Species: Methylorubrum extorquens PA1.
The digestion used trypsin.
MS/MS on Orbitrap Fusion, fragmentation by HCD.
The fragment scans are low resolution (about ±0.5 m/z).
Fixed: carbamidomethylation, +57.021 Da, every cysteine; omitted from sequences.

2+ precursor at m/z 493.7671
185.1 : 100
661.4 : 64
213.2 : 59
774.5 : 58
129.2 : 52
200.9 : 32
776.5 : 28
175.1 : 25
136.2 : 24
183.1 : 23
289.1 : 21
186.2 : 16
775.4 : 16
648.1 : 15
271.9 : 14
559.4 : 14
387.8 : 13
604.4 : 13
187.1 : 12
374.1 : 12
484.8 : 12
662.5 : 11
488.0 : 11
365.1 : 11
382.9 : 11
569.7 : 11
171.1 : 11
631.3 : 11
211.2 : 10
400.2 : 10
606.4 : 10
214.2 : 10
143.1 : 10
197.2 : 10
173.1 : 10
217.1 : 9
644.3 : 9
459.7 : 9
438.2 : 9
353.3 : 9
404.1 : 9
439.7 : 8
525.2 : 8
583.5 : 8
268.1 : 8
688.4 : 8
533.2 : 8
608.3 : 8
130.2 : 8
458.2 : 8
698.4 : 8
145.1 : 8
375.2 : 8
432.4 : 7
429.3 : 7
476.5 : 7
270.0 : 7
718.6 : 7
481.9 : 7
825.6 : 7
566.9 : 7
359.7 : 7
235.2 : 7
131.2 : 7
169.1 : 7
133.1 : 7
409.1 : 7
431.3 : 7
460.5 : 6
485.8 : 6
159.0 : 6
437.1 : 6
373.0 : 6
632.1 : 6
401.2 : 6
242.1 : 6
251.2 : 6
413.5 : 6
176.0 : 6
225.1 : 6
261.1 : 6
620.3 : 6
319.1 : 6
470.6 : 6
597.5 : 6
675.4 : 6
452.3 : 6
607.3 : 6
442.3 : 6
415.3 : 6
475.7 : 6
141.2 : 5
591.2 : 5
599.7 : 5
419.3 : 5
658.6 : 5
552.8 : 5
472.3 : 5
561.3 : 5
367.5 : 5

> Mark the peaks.
* 175.1 = y1
* 185.1 = a2
* 213.2 = b2
* 289.1 = y2
* 387.8 = y7 2+
* 404.1 = y3
* 484.8 = parent-H2O 2+
* 533.2 = y4
* 583.5 = b6
* 604.4 = y5
* 644.3 = y6-NH3
* 661.4 = y6
* 662.5 = y6 isotope
* 698.4 = b7
* 774.5 = y7
* 775.4 = y7 isotope

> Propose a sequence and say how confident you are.
IVIGAEDNR (0.99)

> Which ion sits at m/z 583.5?
The peak at m/z 583.5 comes from b6, that is, the first 6 residues (IVIGAE), charge 1+.

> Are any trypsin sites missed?
Zero missed sites.